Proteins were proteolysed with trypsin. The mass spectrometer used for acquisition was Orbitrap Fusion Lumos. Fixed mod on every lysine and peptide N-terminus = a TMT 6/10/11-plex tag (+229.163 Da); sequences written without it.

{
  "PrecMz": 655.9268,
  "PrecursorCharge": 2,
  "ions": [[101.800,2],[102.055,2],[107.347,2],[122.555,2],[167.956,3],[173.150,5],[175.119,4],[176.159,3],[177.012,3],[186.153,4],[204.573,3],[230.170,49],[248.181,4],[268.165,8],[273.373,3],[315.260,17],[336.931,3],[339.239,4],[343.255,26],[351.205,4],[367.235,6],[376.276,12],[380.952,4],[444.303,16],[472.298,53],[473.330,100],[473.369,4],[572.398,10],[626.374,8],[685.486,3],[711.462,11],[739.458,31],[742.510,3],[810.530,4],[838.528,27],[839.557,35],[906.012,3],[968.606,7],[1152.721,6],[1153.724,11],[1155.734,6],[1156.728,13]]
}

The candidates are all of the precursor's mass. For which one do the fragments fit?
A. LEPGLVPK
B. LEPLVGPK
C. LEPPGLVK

Answer: A (LEPGLVPK).

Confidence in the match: 99%
Fragment ions: 102.055: imm E | 230.170: whole tag | 268.165: internal PGL | 315.260: a1 | 343.255: b1 | 367.235: internal PGLV | 376.276: y1 | 444.303: a2 | 472.298: b2 | 473.330: y2 | 572.398: y3 | 626.374: b4 | 685.486: y4 | 711.462: a5 | 739.458: b5 | 742.510: y5 | 810.530: a6 | 838.528: b6 | 839.557: y6 | 968.606: y7